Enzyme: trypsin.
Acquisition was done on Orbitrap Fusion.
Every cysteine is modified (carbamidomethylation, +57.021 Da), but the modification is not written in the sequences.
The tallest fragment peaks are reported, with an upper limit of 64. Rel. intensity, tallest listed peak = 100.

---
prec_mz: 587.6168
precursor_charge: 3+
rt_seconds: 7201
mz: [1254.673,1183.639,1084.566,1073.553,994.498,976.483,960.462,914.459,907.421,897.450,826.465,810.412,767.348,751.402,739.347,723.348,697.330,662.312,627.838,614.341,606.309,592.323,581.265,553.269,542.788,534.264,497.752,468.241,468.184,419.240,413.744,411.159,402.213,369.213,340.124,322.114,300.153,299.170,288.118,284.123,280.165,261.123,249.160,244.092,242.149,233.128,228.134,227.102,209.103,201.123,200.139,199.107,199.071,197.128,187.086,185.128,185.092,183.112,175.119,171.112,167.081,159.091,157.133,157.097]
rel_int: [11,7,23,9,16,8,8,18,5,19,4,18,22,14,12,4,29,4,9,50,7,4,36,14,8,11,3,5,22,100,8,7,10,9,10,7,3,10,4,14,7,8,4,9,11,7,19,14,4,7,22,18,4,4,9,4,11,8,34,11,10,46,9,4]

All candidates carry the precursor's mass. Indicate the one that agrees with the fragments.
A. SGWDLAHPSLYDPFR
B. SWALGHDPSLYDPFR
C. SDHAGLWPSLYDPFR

The answer is C.

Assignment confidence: confident
Peak assignments: internal PS-CO (157.10); immonium W (159.09); internal PS-H2O (167.08); internal GL (171.11); y1 (175.12); internal SL-H2O (183.11); internal PS (185.09); internal SL (201.12); internal HA (209.10); internal AGL (242.15); b3-H2O (322.11); b3 (340.12); y3-NH3 (402.21); b4 (411.16); y3 (419.24); b5 (468.18); y8^2 (497.75); y4 (534.26); a6 (553.27); b6 (581.27); y5 (697.33); a7 (739.35); b7 (767.35); y6 (810.41); y7 (897.45); y8-H2O (976.48); y8 (994.50)
Further peaks fit a co-eluting peptide: NLATDLAPEGIAVGIYHPGWVR (4+, m/z 588.06): b2 (228.13); b3 (299.17); y5 (614.34); y6 (751.40); y7 (914.46); y9 (1084.57); y10 (1183.64); y11 (1254.67)